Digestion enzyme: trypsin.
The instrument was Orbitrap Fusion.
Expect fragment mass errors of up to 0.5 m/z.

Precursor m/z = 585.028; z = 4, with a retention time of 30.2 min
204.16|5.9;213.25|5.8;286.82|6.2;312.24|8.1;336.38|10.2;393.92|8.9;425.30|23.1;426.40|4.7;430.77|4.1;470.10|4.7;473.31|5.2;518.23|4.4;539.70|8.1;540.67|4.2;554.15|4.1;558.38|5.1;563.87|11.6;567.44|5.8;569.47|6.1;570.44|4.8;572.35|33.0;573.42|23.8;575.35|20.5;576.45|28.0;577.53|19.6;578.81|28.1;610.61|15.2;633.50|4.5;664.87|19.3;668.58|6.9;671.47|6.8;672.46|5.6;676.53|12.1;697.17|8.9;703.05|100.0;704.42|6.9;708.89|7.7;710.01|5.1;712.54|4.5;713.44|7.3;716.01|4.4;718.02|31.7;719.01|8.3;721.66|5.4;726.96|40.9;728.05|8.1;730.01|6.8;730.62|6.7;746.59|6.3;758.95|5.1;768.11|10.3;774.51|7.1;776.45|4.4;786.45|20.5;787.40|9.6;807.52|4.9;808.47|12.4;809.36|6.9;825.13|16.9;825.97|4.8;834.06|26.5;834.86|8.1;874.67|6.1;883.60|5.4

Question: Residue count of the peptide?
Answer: Residues: 19.

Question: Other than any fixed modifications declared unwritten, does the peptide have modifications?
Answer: Yep: carbamidomethylation on C1.

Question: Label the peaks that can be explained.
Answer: 312.24 -> y2, 425.30 -> y3, 572.35 -> y4, 671.47 -> y5, 336.38 -> y5 2+, 786.45 -> y6, 393.92 -> y6 2+, 539.70 -> y13 3+, 703.05 -> y17 3+, 676.53 -> b11 2+, 726.96 -> b12 2+, 776.45 -> b13 2+, 834.06 -> b14 2+, 883.60 -> b15 2+, 718.02 -> b12-H2O 2+, 825.13 -> b14-H2O 2+, 610.61 -> y15 3+ or b10-NH3 2+, 426.40 -> y3 M+1, 787.40 -> y6 M+1

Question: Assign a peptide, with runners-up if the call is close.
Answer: C(cam)ANYVLRDDEDTVDVFIHR
Estimated confidence: near certain

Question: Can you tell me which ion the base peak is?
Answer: m/z 703.05 is assigned as y17 3+, that is, the last 17 residues (NYVLRDDEDTVDVFIHR), charge 3+.

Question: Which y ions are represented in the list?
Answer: y2, y3, y4, y5, y6, y13 and y17.

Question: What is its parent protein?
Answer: Cytidylate kinase (B2M23_20155, A0AAC9W5E0), residues 113 to 131 (shared; other genes: 1).

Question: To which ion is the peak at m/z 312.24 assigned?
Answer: You are looking at y2 at m/z 312.24, which corresponds to the last 2 residues (HR), charge 1+.